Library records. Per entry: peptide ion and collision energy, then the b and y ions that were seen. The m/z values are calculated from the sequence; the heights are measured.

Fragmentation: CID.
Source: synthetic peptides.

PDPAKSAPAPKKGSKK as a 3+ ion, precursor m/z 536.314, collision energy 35
```text
210.1343(0.01) y4 2+
213.0870(0.11) b2
255.1396(0.01) b5 2+
274.1818(0.01) y5 2+
275.2078(0.01) y2
298.6556(0.01) b6 2+
310.1397(0.01) b3
334.1741(0.01) b7 2+
381.1768(0.02) b4
382.7005(0.01) b8 2+
386.7556(0.05) y7 2+
418.2191(0.02) b9 2+
419.2613(0.03) y4
422.2742(0.01) y8 2+
466.7455(0.04) b10 2+
470.8005(0.03) y9 2+
506.3191(0.05) y10 2+
509.2718(0.10) b5
547.3562(0.02) y5
549.8351(0.07) y11 2+
594.8404(0.06) b12 2+
596.3038(0.02) b6
613.8826(0.10) y12 2+
623.3511(0.05) b13 2+
649.4012(0.08) y13 2+
666.8671(0.05) b14 2+
667.3409(0.04) b7
675.4512(0.01) y6
697.9276(1.00) y14 2+
730.9146(0.36) b15 2+
755.4410(0.08) y15 2+
772.5040(0.03) y7
835.4308(0.03) b9
843.5411(0.01) y8
940.5938(0.02) y9
1060.5786(0.01) b11
1098.6630(0.01) y11
```

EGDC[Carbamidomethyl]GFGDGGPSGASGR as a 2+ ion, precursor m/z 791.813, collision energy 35
```text
232.1404(0.04) y2
302.0983(0.02) b3
319.1725(0.22) y3
373.1830(0.01) y9 2+
390.2096(0.09) y4
447.2310(0.26) y5
459.2072(0.01) y11 2+
462.1289(0.02) b4
519.1504(0.03) b5
532.7414(0.01) y12 2+
534.2631(0.04) y6
561.2521(0.02) y13 2+
631.3158(0.44) y7
641.2675(0.16) y14 2+
666.2188(0.15) b6
688.3373(0.28) y8
698.7809(0.05) y15 2+
723.2403(0.04) b7
727.2917(0.09) y16 2+
745.3588(0.69) y9
838.2672(0.20) b8
860.3857(0.25) y10
895.2887(0.03) b9
917.4072(1.00) y11
952.3101(0.06) b10
1049.3629(0.01) b11
1064.4756(0.19) y12
1121.4971(0.24) y13
1136.3949(0.03) b12
1193.4164(0.02) b13
1264.4535(0.08) b14
1281.5277(0.02) y14
1351.4856(0.04) b15
1396.5546(0.01) y15
1408.5070(0.02) b16
1453.5760(0.01) y16
```

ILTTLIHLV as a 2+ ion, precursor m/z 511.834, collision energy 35
```text
227.1754(0.32) b2
231.1703(0.04) y2
241.1603(0.01) y4 2+
328.2231(0.08) b3
348.2262(0.01) y6 2+
368.2292(0.17) y3
396.7525(0.01) b7 2+
398.7500(0.05) y7 2+
429.2708(0.05) b4
453.2946(0.05) b8 2+
455.2920(0.01) y8 2+
481.3133(0.49) y4
542.3548(0.23) b5
594.3973(0.08) y5
655.4389(0.08) b6
695.4450(0.14) y6
792.4978(0.08) b7
796.4927(1.00) y7
905.5818(0.03) b8
909.5768(0.04) y8
```

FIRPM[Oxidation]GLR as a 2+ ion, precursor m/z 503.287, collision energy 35
```text
175.1190(0.65) y1
261.1598(0.21) b2
288.2030(0.10) y2
295.1600(0.04) y5 2+
331.1782(0.04) b5 2+
345.2245(0.15) y3
359.6889(0.08) b6 2+
373.2105(0.32) y6 2+
416.2309(0.22) b7 2+
417.2609(0.82) b3
429.7525(0.29) y7 2+
514.3137(0.09) b4
589.3126(1.00) y5
661.3490(0.11) b5
718.3705(0.16) b6
745.4138(0.26) y6
831.4545(0.89) b7
858.4978(0.15) y7
```

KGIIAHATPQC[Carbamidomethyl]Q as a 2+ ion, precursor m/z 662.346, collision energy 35
```text
186.1237(0.01) b2
299.2078(0.02) b3
307.1071(0.11) y2
310.6976(0.01) b6 2+
346.2161(0.01) b7 2+
412.2918(0.08) b4
421.1847(0.01) y7 2+
435.1656(0.01) y3
445.2664(0.01) b9 2+
483.3289(0.12) b5
509.2956(0.09) b10 2+
532.2184(0.83) y4
589.3110(0.64) b11 2+
598.2980(0.04) y11 2+
620.3879(0.19) b6
633.2661(0.16) y5
691.4250(0.23) b7
704.3032(0.05) y6
792.4727(1.00) b8
841.3621(0.15) y7
889.5254(0.03) b9
912.3992(0.12) y8
1017.5840(0.23) b10
1025.4833(0.04) y9
1138.5674(0.01) y10
1177.6146(0.02) b11
1195.5889(0.06) y11
```

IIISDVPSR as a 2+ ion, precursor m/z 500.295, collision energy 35
```text
175.1190(0.84) y1
227.1754(0.39) b2
262.1510(0.22) y2
287.1532(0.08) y5 2+
340.2595(0.30) b3
359.2037(0.28) y3
387.2112(0.76) y7 2+
427.2915(0.23) b4
443.7533(0.36) y8 2+
458.2722(0.39) y4
542.3184(0.05) b5
573.2991(0.37) y5
641.3868(0.18) b6
660.3311(0.31) y6
738.4396(0.67) b7
773.4152(1.00) y7
825.4716(0.81) b8
886.4993(0.05) y8
```

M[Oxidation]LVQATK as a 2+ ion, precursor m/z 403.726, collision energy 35
```text
147.1128(0.08) y1
224.1317(0.01) y4 2+
248.1605(0.10) y2
261.1267(0.28) b2
273.6659(0.02) y5 2+
319.1976(0.14) y3
330.2080(0.01) y6 2+
360.1952(0.23) b3
447.2562(0.36) y4
488.2537(0.05) b4
546.3246(1.00) y5
559.2908(0.05) b5
659.4086(0.14) y6
660.3385(0.13) b6
```